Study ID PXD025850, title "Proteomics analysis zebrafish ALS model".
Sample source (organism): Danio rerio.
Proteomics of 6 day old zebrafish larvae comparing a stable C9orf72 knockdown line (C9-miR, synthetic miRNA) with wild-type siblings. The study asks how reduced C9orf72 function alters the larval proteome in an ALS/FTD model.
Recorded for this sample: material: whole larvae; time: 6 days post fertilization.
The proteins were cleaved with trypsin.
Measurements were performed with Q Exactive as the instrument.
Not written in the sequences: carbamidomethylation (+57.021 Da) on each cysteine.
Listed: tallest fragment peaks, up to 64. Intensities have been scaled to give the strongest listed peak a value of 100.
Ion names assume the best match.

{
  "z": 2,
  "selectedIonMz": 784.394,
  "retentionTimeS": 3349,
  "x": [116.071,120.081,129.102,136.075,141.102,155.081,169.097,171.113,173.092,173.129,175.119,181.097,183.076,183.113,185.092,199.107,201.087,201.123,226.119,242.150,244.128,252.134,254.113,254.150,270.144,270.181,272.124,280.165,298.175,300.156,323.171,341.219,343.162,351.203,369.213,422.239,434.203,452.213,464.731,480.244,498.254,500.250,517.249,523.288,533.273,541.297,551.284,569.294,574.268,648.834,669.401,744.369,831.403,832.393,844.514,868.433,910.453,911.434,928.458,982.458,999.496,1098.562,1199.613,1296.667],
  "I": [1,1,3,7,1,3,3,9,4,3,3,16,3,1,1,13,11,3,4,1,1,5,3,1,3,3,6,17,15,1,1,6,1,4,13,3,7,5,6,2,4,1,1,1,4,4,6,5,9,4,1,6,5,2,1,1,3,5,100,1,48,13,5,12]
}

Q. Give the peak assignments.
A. 175.12: y1, 517.25: y6, 574.27: y7, 744.37: y9, 831.40: y10, 928.46: y11, 464.73: y11^2, 999.50: y12, 500.25: y12^2, 1098.56: y13, 1199.61: y14, 1296.67: y15, 648.83: y15^2, 201.09: b2, 272.12: b3, 569.29: b6, 910.45: y11-18, 911.43: y11-17, 982.46: y12-17, 183.08: b2-18, 254.11: b3-18, 452.21: b5-18, 551.28: b6-18, 173.09: a2, 244.13: a3, 541.30: a6, 141.10: int. AP-28, 169.10: int. AP, 171.11: int. VA, 173.13: int. TV-28, 181.10: int. PT-18, 183.11: int. TV-18, 185.09: int. PS, 199.11: int. PT, 201.12: int. TV, 252.13: int. APT-18, 270.14: int. APT, 280.17: int. PTV-18, 298.18: int. PTV, 369.21: int. APTV

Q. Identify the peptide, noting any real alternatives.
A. EAAPTVAPSGLGGGGGNR
Match probability: 0.99
Lower-ranked matches: -

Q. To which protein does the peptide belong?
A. Contactin-3 (cntn2, Q9W675), residues 708 to 725.

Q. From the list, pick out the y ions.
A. y1, y6, y7, y9, y10, y11, y12, y13, y14 and y15.

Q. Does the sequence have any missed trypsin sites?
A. Missed cleavages: none.

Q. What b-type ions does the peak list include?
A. b2, b3 and b6.